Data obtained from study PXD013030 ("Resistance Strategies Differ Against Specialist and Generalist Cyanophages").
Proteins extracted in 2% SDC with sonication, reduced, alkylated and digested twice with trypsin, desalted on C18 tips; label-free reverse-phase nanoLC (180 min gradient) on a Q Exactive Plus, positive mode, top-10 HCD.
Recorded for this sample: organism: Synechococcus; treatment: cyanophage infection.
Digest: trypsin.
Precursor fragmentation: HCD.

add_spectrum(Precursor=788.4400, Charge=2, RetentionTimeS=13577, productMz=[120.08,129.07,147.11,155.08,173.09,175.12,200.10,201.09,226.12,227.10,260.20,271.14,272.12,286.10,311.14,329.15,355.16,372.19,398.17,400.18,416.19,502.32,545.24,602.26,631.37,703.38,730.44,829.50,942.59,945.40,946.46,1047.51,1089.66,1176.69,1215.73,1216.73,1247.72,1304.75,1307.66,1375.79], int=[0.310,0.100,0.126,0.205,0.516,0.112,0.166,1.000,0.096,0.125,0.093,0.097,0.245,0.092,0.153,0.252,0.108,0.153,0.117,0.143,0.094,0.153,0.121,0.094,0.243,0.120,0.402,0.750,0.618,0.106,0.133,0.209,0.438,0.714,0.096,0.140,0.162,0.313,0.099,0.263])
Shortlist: {"AEAGASFIVVEELLK": "99%"}
Modified residues: none | Precursor mass error: +6.3 ppm | Matched intensity: 77% | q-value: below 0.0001 | Residues whose order the peaks leave open: A1-E2, E12-L13
Peak labels:
201.09 → b(2)+
829.50 → y(7)+
1176.69 → y(10)+
942.59 → y(8)+
173.09 → a(2)+
1089.66 → y(9)+
730.44 → y(6)+
1304.75 → y(12)+
120.08 → imm F
1375.79 → y(13)+
329.15 → b(4)+
272.12 → b(3)+
631.37 → y(5)+
200.10 → int(AGA)
1247.72 → y(11)+
372.19 → a(5)+
311.14 → b(4)-H2O+
502.32 → y(4)+
400.18 → b(5)+
147.11 → y(1)+
129.07 → int(AG)
260.20 → y(2)+